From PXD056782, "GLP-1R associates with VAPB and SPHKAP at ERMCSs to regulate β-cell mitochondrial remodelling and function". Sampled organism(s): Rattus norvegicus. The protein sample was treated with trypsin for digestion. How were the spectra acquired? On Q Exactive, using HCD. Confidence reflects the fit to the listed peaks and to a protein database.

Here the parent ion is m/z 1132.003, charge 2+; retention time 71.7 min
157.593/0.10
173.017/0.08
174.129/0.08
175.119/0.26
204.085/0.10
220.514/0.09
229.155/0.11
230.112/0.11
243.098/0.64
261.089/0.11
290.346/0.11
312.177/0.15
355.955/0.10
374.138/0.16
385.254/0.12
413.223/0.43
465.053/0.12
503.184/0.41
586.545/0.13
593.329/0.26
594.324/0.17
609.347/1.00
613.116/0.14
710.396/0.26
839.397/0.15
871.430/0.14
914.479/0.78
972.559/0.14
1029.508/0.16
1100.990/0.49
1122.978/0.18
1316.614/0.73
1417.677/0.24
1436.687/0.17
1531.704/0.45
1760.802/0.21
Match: (+42.01)-AEMETQNTGTEDGFTPVTHR, secure, 99%
Mods: acetylation on the N-terminus | Theoretical neutral mass: 2261.9859 Da | Bonds covered: 13 of 19 | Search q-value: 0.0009 | Precursor neutral mass: 2261.991 Da
Peak labels: 175.12 [y(1)], 230.11 [internal TQ], 243.10 [b(2)], 261.09 [internal EM], 312.18 [y(2)], 374.14 [b(3)], 413.22 [y(3)], 503.18 [b(4)], 609.35 [y(5)], 710.40 [y(6)], 914.48 [y(8)], 1029.51 [y(9)], 1122.98 [parent-H2O^2], 1316.61 [y(12)], 1417.68 [y(13)], 1531.70 [y(14)], 1760.80 [y(16)]